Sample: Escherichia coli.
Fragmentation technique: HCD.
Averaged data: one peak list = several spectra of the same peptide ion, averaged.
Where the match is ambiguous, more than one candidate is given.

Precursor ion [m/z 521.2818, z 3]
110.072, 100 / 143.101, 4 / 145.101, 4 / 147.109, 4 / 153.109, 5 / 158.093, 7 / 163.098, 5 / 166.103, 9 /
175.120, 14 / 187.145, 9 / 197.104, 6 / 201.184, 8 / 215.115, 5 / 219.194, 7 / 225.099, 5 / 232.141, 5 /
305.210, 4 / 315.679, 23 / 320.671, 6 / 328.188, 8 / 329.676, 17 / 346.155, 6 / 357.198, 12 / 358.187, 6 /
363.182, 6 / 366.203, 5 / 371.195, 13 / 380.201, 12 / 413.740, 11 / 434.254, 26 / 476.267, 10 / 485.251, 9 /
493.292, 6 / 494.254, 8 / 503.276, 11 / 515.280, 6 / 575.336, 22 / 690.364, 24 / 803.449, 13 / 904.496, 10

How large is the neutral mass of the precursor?
It comes to 1560.824 Da, via (m/z − 1.00728) × 3.

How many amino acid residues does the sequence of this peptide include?
A total of 11 residues.

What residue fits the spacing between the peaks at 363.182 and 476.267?
The spacing of 113.085 matches leucine or isoleucine (L/I), whose residue mass is 113.084.

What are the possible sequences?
{"[+304.2054]-ESHTIDVLMGR": "99%"}

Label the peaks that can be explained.
175.120 → y1
232.141 → y2
363.182 → y3
476.267 → y4
575.336 → y5
690.364 → y6
803.449 → y7
904.496 → y8
434.254 → b1
329.676 → b3++
380.201 → b4++
494.254 → b6++
158.093 → y1-NH3
215.115 → y2-NH3
346.155 → y3-NH3
503.276 → b2-H2O
320.671 → b3-H2O++
371.195 → b4-H2O++
485.251 → b6-H2O++
493.292 → a2
515.280 → precursor-H2O+++
197.104 → internal SH-CO
225.099 → internal SH
328.188 → internal IDV
110.072 → immonium H
305.210 → cleaved tag

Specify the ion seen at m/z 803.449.
That's y7 at m/z 803.449, in other words the last 7 residues (IDVLMGR), charge 1+.